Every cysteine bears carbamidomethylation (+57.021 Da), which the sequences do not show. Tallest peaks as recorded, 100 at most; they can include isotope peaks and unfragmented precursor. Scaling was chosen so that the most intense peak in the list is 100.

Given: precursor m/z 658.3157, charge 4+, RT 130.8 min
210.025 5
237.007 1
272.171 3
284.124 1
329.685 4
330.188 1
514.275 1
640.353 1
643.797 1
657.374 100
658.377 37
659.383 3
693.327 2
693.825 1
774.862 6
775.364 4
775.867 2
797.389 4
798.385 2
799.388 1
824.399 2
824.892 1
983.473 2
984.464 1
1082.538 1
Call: RQQTPADWVYVNHFDDTREPR
Assignment confidence: high, 90%
Also possible: -
Calculated mass: 2629.2422 Da
Mass error: -3.2 ppm
Bond coverage: 8 of 20
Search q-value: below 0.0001
From protein: endopeptidase La (PP_0680, Q88Q18)
Location: 86-106
Species: Pseudomonas putida
Residues whose order the peaks leave open: R1-T4, P5-D7, N12-D16, T17-E19, P20-R21
Annotated peaks: 272.17: y2; 284.12: internal PAD; 329.69: y5^2; 330.19: y5^2 isotope; 514.28: b4; 640.35: y5-18; 643.80: y10^2; 693.33: y11^2; 693.83: y11^2 isotope; 774.86: y12^2; 775.36: y12^2 isotope; 775.87: y12^2 2nd isotope; 797.39: b7; 798.39: b7 isotope; 799.39: b7 2nd isotope; 824.40: y13^2; 983.47: b8; 1082.54: b9

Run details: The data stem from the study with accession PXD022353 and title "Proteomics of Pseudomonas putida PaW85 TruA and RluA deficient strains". Sample origin: Pseudomonas putida KT2440. The study asks how loss of the tRNA pseudouridine synthases TruA or RluA changes the proteome of Pseudomonas putida, in relation to an elevated mutation frequency. Wild-type, truA deletion and rluA deletion strains were grown in three independent cultures each to mid-log phase and compared by label-free whole-cell proteomics. The sample: strain: PaW85 (KT2440 isogenic); material: whole cells; genotype: wild type; medium: M9 glucose + casamino acids; time: mid-log phase. Proteolysis was carried out with trypsin. Spectra from LTQ Orbitrap XL.